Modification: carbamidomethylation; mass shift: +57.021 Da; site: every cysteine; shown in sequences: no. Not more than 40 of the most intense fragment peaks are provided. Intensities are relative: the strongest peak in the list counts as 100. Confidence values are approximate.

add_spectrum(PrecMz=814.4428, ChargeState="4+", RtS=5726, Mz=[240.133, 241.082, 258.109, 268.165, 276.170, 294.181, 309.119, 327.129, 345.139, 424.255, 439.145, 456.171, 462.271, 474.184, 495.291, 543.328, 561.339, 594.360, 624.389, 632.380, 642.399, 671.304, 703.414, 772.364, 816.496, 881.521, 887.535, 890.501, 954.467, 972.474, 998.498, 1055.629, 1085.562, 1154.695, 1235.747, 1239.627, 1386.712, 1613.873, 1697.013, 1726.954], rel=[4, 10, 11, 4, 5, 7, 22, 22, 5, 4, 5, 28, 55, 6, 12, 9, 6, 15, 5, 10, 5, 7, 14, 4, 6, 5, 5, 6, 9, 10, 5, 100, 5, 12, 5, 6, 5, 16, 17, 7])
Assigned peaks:
PAA internal	240.133
QE internal	258.109
PLG internal	268.165
y2-H2O	276.170
y2	294.181
b3-H2O	327.129
b3	345.139
PAALA internal	424.255
b4-H2O	456.171
y4	462.271
b4	474.184
PAALAA internal	495.291
PLGFK internal	543.328
y5	561.339
y6	632.380
PLGFKV internal	642.399
b12-NH3++	671.304
y7	703.414
y8	816.496
y9	887.535
y11	1055.629
y12	1154.695
y17	1697.013
ID: ESQEIGSEFHLTSLPLGFKVPAALAAVPAFK
Probability correct: 0.90
Runners-up: -
Molecular formula: C152H236N36O43
Precursor mass error: +1.0 ppm
Share of listed intensity explained: 72%
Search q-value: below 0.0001
Protein: Uncharacterized protein (SMACR_05570, A0A8S8ZFM4)
Residues: 31-61
Taxon: Sordaria macrospora
Neutral mass: 3253.742 Da

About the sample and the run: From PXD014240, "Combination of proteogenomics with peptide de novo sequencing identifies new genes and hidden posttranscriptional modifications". The sample originates from Sordaria macrospora. Digestion was done with trypsin.